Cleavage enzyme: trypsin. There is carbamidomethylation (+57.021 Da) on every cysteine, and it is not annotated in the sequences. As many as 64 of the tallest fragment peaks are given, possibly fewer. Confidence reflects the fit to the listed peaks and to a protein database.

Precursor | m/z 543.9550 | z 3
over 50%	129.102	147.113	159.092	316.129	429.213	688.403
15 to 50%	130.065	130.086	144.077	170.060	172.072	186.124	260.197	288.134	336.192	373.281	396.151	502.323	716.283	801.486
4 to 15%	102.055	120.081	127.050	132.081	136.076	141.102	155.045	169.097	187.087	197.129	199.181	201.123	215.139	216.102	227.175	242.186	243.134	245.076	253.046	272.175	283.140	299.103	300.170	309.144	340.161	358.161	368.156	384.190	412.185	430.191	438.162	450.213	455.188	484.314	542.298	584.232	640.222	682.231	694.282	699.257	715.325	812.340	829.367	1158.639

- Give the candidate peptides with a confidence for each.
  NGDGKEDLIWEILK (confidence 99%)

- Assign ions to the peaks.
  - immonium E, 102.055
- y(1)-18, 129.102
- y(1)-17, 130.086
- a(2), 144.077
- y(1), 147.113
- b(2)-17, 155.045
- immonium W, 159.092
- b(2), 172.072
- internal GK, 186.124
- internal LI-28, 199.181
- internal EI-28, 215.139
- internal LI, 227.175
- y(2)-18, 242.186
- internal EI, 243.134
- internal ED, 245.076
- y(2), 260.197
- internal IW-28, 272.175
- internal WE-28, 288.134
- internal IW, 300.170
- internal WE, 316.129
- y(5)-17(2+), 336.192
- internal EDL, 358.161
- y(3), 373.281
- internal IWE, 429.213
- internal DGKE, 430.191
- b(5)-17, 455.188
- y(4)-18, 484.314
- y(4), 502.323
- internal LIWE, 542.298
- b(6)-17, 584.232
- y(5), 688.403
- b(7)-17, 699.257
- b(7), 716.283
- y(6), 801.486
- b(8)-17, 812.340
- b(8), 829.367
- y(9), 1158.639

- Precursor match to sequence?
  The error is +1.3 ppm relative to the theoretical m/z of 543.9543.

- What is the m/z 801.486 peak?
  m/z 801.486 corresponds to y(6), i.e. the last 6 residues (IWEILK), charge 1+.

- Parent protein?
  Serotransferrin (Tf, P12346), residues 274 to 287 (other genes whose proteins hold it: 1).

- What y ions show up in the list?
  y1, y2, y3, y4, y5, y6 and y9.